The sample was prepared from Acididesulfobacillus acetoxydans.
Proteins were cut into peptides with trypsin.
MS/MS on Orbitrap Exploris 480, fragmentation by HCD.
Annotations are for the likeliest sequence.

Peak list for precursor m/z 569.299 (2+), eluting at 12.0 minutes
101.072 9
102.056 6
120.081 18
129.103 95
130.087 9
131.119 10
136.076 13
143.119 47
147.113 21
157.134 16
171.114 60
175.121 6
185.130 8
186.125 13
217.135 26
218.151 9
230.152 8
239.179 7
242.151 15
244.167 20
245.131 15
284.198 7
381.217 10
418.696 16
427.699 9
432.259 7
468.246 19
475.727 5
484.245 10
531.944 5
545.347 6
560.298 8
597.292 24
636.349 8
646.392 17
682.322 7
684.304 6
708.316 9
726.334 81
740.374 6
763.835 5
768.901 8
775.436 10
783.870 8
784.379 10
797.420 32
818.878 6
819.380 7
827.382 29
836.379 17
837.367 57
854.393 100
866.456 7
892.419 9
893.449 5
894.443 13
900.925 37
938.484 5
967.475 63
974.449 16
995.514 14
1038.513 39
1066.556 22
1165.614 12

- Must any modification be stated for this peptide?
  The answer is no.

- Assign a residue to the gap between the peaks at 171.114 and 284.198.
  The two peaks differ by 113.084; this matches leucine or isoleucine (L/I), residue mass 113.084.

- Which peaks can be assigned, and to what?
  854.393: y7 | 129.103: y1-H2O | 726.334: y6 | 967.475: y8 | 171.114: b2 | 837.367: y7-NH3 | 143.119: a2 | 1038.513: y9 | 597.292: y5 | 147.113: y1 | 468.246: y4 | 836.379: y7-H2O | 974.449: b9-NH3 | 418.696: y7-H2O^2 | 157.134: int(AI-CO) | 242.151: int(IQ) | 136.076: imm Y | 381.217: y3 | 484.245: y8^2 | 708.316: y6-H2O | 130.087: y1-NH3 | 427.699: y7^2 | 101.072: imm Q | 218.151: y2 | 185.130: int(AI) | 284.198: b3 | 102.056: imm E | 475.727: y8-NH3^2

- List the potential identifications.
  VAIQEESYAK
Probability correct: 0.99
Other possibilities: none found